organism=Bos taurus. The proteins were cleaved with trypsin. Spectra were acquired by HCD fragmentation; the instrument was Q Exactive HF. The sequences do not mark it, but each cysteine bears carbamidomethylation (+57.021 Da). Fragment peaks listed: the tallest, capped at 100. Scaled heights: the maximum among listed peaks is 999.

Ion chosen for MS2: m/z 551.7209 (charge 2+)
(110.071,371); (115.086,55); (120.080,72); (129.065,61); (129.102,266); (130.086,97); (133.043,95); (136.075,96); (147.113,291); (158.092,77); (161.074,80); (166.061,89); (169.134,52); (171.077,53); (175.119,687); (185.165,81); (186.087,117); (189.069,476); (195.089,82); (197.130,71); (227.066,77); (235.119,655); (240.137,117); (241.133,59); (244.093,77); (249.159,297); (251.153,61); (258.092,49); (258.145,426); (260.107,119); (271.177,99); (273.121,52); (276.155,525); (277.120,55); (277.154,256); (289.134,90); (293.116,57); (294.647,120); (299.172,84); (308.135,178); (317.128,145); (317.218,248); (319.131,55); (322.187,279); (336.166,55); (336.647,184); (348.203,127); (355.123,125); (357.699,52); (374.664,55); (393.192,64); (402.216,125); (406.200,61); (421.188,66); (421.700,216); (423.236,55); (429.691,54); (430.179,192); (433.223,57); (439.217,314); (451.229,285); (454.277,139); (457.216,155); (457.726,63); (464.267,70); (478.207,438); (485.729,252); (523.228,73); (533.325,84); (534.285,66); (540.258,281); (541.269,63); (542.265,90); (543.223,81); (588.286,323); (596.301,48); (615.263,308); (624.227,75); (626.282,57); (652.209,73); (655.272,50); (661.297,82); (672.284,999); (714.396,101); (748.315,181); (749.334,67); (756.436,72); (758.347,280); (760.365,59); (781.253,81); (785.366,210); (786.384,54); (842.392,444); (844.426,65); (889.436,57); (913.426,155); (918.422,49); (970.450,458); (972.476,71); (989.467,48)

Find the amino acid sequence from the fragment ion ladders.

With a charge of 2+, the precursor at m/z 551.7209 amounts to 1101.427 Da as a neutral molecule.

y fragments, read from the C-terminus, starting with one water and one proton (19.018):
y1 175.119: +156.101 = R
y2 322.187: +147.068 = F
y3 451.229: +129.042 = E
y4 588.286: +137.057 = H
y5 748.315: +160.029 = C(+57.02)
Delta (MH+ - last y): 354.12 = a gap (residues unknown)

The b-ion series, read from the N-terminus, with a start of 1.007 (one proton):
b? 227.066: +226.059 = a gap (residues unknown)
b? 355.123: +128.057 = Q
b? 652.209: +297.086 = maybe C(+57.02) + H; order not shown
b? 781.253: +129.044 = E
Last b ion to whole peptide (MH+, less water): 303.17 = maybe F + R; order not shown

Result: (226.059 Da)QCHEFR, incomplete where a mass is shown.

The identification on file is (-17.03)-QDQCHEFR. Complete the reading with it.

(-17.03)-QD weighs 226.059, for the gap of 226.059.
Peptide mass: 1101.430 Da (calculated).

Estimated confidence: 99%
Fragment annotation:
- y1, 175.119
- y2, 322.187
- y3, 451.229
- y4, 588.286
- y4(2+), 294.647
- y5, 748.315
- y5(2+), 374.664
- b2, 227.066
- b3, 355.123
- b5, 652.209
- b6, 781.253
- y1-NH3, 158.092
- y3-H2O, 433.223
- y6-H2O(2+), 429.691
- y6-NH3(2+), 430.179
- immonium H, 110.071
- immonium F, 120.080
- immonium C(cam), 133.043